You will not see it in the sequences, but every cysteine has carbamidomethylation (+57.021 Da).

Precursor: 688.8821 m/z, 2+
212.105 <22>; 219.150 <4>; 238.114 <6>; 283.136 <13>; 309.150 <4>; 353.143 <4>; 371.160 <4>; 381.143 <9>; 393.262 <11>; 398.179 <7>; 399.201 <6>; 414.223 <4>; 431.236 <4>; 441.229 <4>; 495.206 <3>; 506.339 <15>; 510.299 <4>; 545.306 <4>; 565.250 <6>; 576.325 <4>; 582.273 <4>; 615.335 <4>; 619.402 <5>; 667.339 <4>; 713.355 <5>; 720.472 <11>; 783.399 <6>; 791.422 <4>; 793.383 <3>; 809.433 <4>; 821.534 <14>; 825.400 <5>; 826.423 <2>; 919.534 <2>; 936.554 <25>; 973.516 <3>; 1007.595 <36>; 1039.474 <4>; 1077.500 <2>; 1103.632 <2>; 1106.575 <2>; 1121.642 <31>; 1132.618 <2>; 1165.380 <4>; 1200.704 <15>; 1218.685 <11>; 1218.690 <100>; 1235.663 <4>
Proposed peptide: ASPNADTTILFVK (firm, 99%)
PTMs: none; Theoretical neutral mass: 1375.7347 Da; Error: +10.8 ppm; Share of listed intensity explained: 33%; Observed mass: 1375.750 Da
Peak assignments: [(1007.595, "y9"), (1121.642, "y10"), (936.554, "y8"), (506.339, "y4"), (821.534, "y7"), (720.472, "y6"), (1218.685, "y11"), (353.143, "b4-NH3"), (919.534, "y8-NH3"), (1103.632, "y10-H2O")]

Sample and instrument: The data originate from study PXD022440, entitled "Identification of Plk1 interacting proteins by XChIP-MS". The sample under study is from Xenopus laevis. Recorded for this sample: material: chromatin immunoprecipitate from sperm nuclei replicated in egg extract; extract: formaldehyde cross-linked chromatin immunoprecipitation, in-gel tryptic digest. The digesting enzyme was trypsin. Analysis was carried out on TripleTOF 4600.